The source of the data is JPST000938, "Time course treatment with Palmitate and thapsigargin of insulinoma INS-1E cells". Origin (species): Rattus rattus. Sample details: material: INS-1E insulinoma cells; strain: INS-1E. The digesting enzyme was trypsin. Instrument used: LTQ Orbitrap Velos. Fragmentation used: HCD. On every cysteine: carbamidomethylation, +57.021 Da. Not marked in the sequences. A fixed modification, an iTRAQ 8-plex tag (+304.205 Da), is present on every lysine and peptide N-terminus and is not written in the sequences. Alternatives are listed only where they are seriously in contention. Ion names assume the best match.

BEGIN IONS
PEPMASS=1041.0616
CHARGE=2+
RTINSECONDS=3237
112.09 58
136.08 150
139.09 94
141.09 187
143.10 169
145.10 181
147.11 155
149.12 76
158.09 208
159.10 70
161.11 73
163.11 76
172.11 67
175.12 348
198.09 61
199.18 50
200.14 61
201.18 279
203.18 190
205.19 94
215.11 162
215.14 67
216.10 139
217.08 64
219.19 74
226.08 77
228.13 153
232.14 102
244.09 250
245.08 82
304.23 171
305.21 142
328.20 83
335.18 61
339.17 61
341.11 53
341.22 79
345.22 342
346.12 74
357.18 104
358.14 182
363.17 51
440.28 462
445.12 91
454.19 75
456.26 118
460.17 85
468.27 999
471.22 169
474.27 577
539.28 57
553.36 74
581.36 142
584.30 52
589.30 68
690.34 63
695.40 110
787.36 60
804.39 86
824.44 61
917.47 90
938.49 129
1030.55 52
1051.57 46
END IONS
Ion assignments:
y1 +R 175.12
y2 +G 232.14
y3 +L 345.22
y4 +E 474.27
y5 +D 589.30
y6 +T 690.34
y7 +N 804.39
y8 +I 917.47
y9 +I 1030.55
b1 +Y 468.27
b2 +I 581.36
b3 +N 695.40
b4 +E 824.44
b5 +N 938.49
b6 +L 1051.57
y1-NH3 158.09
y2-NH3 215.11
y3-NH3 328.20
y4-H2O 456.26
y7-NH3 787.36
a1 440.28
a2 553.36
int. NT-H2O 198.09
int. IN-CO 200.14
int. NT 216.10
int. TD 217.08
int. NE-H2O 226.08
int. IN 228.13
int. NE 244.09
int. DE 245.08
int. INE-H2O 339.17
int. NLI 341.22
int. TDE 346.12
int. INE 357.18
int. NEN 358.14
int. NTDE 460.17
int. INEN 471.22
R-NH3 immonium 112.09
Y immonium 136.08
intact tag 305.21
Possible peptides:
1. YINENLIINTDELGR, probability 99%
PTMs: only the fixed ones; Precursor neutral mass: 2080.109 Da